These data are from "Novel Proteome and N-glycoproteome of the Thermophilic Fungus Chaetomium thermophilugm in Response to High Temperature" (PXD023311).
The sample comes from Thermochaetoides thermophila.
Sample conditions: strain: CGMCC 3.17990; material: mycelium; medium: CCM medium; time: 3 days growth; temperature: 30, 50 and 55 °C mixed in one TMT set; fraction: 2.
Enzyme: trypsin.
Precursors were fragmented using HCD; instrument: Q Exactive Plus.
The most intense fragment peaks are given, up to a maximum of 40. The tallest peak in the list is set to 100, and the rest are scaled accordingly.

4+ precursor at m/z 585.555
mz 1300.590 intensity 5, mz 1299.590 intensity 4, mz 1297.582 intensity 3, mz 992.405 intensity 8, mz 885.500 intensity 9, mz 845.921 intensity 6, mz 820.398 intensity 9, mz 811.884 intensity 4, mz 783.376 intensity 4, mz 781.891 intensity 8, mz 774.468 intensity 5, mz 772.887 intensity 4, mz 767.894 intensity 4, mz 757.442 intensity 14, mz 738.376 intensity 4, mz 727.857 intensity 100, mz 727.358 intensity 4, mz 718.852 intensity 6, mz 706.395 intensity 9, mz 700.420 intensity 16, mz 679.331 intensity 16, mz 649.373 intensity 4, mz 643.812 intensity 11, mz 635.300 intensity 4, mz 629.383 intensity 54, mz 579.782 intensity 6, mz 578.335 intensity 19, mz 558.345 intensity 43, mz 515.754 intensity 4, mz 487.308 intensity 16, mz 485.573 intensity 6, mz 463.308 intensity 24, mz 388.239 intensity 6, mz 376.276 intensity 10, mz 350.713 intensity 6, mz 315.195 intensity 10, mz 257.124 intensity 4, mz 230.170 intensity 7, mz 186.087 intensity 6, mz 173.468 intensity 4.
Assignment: no confident match